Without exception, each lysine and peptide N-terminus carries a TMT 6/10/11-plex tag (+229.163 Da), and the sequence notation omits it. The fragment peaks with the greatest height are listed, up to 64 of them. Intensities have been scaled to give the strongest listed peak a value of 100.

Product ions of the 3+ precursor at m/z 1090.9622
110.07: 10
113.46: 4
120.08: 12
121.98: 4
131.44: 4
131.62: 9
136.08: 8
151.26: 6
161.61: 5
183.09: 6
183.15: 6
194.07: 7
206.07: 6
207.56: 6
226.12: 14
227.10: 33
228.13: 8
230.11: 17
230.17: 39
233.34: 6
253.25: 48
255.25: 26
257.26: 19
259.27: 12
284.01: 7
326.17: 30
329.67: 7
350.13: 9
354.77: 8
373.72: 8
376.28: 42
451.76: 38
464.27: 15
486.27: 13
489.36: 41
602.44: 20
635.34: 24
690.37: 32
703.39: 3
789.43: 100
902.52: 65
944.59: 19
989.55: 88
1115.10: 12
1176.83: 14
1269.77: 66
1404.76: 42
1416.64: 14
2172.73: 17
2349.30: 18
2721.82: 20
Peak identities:
- 376.28: y1
- 489.36: y2
- 602.44: y3
- 944.59: y6
- 1269.77: y9
- 464.27: b2
- 690.37: b4
- 789.43: b5
- 902.52: b6
- 989.55: b7
- 1404.76: b11
- 227.10: int. PE
- 228.13: int. QV
- 230.11: int. TQ
- 326.17: int. PEV
- 120.08: immonium F
- 230.17: cleaved tag
Candidates, best first: {"FSPEVISSTQVAATAVALPEVINDILK": "probable"}
PTMs: only the fixed ones
Molecular formula: C143[13C]8H250N32[15N]2O45
Mass error: +3.6 ppm
Intensity explained: 62%
Backbone bonds with an ion: 11 of 26
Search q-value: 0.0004
Protein: phosphomevalonate kinase (KIW84_052406, A0A9D4WS06)
Neutral mass: 3269.865 Da
Order not fixed by the main ion series: F1-S2, P3-E4, S8-V11, A12-L18, P19-V21, I22-D24

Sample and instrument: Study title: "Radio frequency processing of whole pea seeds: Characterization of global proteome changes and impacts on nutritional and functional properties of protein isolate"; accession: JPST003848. The sample was obtained from Lathyrus oleraceus subsp. oleraceus. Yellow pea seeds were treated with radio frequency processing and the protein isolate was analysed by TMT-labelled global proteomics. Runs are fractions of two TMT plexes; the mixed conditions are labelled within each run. Sample details: material: seed protein isolate. The digest was prepared with trypsin. Spectra from Q Exactive.